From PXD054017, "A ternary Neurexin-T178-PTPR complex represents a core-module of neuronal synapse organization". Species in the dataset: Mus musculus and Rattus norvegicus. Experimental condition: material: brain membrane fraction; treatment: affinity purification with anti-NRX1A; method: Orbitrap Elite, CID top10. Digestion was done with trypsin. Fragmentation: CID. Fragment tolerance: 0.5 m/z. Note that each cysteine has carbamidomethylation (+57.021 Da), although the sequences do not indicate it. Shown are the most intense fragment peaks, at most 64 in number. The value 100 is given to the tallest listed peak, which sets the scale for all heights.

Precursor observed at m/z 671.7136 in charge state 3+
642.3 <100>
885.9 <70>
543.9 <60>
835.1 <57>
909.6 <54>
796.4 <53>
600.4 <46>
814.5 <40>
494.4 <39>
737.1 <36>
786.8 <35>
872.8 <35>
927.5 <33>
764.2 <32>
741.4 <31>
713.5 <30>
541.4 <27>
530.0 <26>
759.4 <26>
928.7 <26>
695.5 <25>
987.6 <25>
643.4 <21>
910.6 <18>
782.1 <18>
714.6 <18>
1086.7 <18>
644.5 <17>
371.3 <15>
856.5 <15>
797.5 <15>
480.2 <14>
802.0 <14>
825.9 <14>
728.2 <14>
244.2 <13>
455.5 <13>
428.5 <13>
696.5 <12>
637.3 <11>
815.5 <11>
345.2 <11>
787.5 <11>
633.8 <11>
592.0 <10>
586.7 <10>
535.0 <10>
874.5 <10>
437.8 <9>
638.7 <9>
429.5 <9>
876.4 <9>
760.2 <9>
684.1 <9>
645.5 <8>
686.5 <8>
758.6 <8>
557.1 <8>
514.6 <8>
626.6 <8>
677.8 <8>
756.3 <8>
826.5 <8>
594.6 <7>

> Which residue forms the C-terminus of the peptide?
K = lysine.

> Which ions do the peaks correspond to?
244.2  y2 +PK
345.2  y3 +T
541.4  y5 +PV
642.3  y6 +T
713.5  y7 +A
814.5  y8 +T
927.5  y9 +L
874.5  b8
437.8  b8²⁺
987.6  b9 +L
494.4  b9²⁺
1086.7  b10 +V
543.9  b10²⁺
600.4  b11²⁺ +L
686.5  b13²⁺ +TA
737.1  b14²⁺ +T
835.1  b16²⁺ +PV
885.9  b17²⁺ +T
455.5  y9-H2O²⁺
856.5  b8-H2O
535.0  b10-H2O²⁺
643.4  y6+i
714.6  y7+i
815.5  y8+i

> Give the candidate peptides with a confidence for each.
EGLKGLEM[Oxidation]LVLTATPVTPK
Chance of being right: 99%

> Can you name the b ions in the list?
b8, b9, b10, b11, b13, b14, b16 and b17.